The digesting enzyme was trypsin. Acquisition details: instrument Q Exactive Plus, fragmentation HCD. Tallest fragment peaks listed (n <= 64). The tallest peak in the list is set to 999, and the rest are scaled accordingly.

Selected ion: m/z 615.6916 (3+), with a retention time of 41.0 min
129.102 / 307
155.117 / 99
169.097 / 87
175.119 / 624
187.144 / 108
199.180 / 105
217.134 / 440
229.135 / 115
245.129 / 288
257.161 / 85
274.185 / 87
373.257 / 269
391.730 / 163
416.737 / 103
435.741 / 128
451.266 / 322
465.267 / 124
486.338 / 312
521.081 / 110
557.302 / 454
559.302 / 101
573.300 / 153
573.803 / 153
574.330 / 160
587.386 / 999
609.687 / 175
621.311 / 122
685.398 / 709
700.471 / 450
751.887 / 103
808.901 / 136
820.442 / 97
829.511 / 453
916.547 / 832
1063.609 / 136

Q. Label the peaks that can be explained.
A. 587.386 (y5), 916.547 (y8), 685.398 (b6), 175.119 (y1), 557.302 (b5), 829.511 (y7), 700.471 (y6), 217.134 (int(PF-CO)), 486.338 (y4), 245.129 (int(PF)), 373.257 (y3), 609.687 (prec-H2O^3), 391.730 (b7^2), 573.803 (b10^2 M+1), 573.300 (b10^2), 1063.609 (y9), 465.267 (b8^2), 274.185 (y2), 257.161 (y2-NH3)

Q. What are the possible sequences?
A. ATRVEKPFSEITIVVR (99%)

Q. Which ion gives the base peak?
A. That peak, m/z 587.386, is y5: the last 5 residues (TIVVR), charge 1+.

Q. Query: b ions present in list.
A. b5, b6, b7, b8 and b10.